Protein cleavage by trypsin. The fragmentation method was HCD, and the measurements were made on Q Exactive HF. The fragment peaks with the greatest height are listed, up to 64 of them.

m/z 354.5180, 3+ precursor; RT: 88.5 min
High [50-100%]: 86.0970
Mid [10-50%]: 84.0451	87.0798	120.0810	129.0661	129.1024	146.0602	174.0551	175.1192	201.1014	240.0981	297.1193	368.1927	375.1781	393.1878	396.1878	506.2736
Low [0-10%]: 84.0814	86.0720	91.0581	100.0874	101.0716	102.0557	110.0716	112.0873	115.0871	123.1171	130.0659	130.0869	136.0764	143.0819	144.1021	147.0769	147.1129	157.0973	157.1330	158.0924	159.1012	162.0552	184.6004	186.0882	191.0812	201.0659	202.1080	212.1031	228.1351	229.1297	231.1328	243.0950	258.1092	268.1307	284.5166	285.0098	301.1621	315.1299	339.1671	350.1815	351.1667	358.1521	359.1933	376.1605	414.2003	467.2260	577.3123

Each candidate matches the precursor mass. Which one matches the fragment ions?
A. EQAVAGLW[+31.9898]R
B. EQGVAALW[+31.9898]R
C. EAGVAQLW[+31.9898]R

Candidate B, EQGVAALW[+31.9898]R.

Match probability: 90%
Fragment assignments: 175.1192 = y1; 393.1878 = y2; 506.2736 = y3; 577.3123 = y4; 258.1092 = b2; 315.1299 = b3; 414.2003 = b4; 158.0924 = y1-NH3; 375.1781 = y2-H2O; 376.1605 = y2-NH3; 240.0981 = b2-H2O; 297.1193 = b3-H2O; 396.1878 = b4-H2O; 467.2260 = b5-H2O; 102.0557 = a1; 115.0871 = int. AA-CO; 129.1024 = int. GV-CO; 143.0819 = int. AA; 157.0973 = int. GV; 186.0882 = int. QG; 228.1351 = int. GVA; 84.0451 = immonium E-H2O; 86.0970 = immonium L/I; 101.0716 = immonium Q; 112.0873 = immonium R-NH3